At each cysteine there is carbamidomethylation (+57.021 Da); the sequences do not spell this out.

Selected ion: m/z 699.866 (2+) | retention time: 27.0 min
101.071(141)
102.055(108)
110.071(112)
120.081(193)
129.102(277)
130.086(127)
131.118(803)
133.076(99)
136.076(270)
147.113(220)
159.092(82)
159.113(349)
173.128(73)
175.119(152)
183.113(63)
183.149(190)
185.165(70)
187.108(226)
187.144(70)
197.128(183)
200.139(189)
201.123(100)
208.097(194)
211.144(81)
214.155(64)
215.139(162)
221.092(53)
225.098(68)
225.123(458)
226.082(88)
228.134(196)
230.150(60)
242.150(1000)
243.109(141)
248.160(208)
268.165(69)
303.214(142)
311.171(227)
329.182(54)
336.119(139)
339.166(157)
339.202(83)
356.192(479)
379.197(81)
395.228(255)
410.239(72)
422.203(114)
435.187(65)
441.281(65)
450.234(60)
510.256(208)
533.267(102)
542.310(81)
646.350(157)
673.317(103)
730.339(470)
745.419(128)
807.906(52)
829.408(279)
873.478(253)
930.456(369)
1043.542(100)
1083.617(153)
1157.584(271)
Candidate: LQNLTVGYDFTK, 99%
PTMs: none | Formula: C64H99N15O20 | Intensity explained: 64% | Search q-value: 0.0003 | Observed mass: 1397.717 Da | Order not shown by the fragments: L1-Q2
Explained peaks: 101.071 -> immonium Q, 120.081 -> immonium F, 129.102 -> y1-18, 130.086 -> y1-17, 136.076 -> immonium Y, 147.113 -> y1, 173.128 -> internal-TV-28, 183.113 -> internal-TV-18, 187.144 -> internal-LT-28, 197.128 -> internal-LT-18, 200.139 -> internal-NL-28, 201.123 -> internal-TV, 214.155 -> a2, 215.139 -> internal-LT, 221.092 -> internal-GY, 225.123 -> b2-17, 228.134 -> internal-NL, 230.150 -> y2-18, 242.150 -> b2, 243.109 -> internal-QN, 248.160 -> y2, 311.171 -> internal-NLT-18, 329.182 -> internal-NLT, 336.119 -> internal-GYD, 339.166 -> b3-17, 356.192 -> b3, 395.228 -> y3, 435.187 -> internal-VGYD, 510.256 -> y4, 673.317 -> y5, 730.339 -> y6, 829.408 -> y7, 930.456 -> y8, 1043.542 -> y9, 1157.584 -> y10
Further peaks fit a co-eluting peptide: SVEPLGAVITGAER [z=2] - 175.119 -> y1, 187.108 -> b2, 533.267 -> y5, 646.350 -> y6, 745.419 -> y7, 873.478 -> y9, 1083.617 -> y11

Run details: Proteolytic enzyme: trypsin. The measurements used Q Exactive as the mass spectrometer and HCD for fragmentation.